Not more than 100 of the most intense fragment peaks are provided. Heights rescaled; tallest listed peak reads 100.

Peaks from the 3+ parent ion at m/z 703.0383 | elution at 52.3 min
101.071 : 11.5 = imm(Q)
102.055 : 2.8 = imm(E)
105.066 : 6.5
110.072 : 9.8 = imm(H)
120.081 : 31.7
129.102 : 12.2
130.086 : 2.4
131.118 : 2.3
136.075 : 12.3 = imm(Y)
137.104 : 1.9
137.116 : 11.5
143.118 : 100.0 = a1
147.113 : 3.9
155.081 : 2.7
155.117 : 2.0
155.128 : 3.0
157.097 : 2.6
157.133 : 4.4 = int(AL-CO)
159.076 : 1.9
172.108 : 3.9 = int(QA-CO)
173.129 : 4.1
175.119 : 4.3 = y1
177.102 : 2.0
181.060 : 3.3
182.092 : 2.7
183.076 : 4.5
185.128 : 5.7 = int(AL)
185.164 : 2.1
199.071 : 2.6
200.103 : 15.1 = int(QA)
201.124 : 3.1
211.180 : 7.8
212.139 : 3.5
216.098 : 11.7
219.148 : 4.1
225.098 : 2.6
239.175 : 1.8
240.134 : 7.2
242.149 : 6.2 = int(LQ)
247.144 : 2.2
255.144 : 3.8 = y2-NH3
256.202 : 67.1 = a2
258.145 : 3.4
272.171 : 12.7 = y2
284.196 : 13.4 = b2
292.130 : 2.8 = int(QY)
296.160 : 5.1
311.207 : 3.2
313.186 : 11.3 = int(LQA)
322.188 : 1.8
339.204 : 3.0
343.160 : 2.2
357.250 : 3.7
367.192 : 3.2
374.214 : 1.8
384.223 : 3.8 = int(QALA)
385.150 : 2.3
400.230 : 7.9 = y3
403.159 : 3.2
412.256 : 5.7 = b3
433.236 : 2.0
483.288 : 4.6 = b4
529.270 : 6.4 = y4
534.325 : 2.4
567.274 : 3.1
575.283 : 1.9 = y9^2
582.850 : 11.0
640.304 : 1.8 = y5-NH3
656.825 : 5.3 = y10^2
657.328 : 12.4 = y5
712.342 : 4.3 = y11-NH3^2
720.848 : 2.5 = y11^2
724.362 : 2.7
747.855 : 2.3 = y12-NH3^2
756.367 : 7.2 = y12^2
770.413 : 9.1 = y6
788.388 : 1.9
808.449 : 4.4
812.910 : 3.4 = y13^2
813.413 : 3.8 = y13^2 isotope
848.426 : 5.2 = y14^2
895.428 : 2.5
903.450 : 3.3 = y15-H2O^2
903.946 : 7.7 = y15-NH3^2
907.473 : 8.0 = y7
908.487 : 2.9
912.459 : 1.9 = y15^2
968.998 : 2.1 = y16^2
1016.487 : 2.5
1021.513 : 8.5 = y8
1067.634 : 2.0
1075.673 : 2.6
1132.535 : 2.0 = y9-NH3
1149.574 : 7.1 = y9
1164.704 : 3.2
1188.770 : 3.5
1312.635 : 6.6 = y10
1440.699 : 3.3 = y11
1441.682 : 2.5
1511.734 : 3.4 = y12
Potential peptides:
1) [Carbamidomethyl]-LLQALAQYQNHLQEQPR	85%
2) none of these	15%
Modifications: carbamidomethylation on the N-terminus | Elemental formula: C92H147N29O28 | Error: -1.9 ppm | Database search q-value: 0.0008 | Observed mass: 2106.093 Da | Residues the ladder does not order: none

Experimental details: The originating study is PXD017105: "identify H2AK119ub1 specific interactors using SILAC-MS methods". The sample is from Homo sapiens. SILAC-labelled 293T nuclear extract; pull-down with biotinylated H2A or H2AK119ub1 mononucleosomes on streptavidin beads; light and heavy eluates combined, in-gel digested; nano-LC-MS/MS on Easy nLC 1000 with Q Exactive. Sample conditions: strain: HEK293T; material: nuclear extract pull-down; extract: mononucleosome pull-down, in-gel digest; bait: H2AK119ub1 mononucleosome and unmodified H2A mononucleosome mixed. Enzyme used for proteolysis: trypsin. Fragment spectra were generated by HCD and measured on Q Exactive.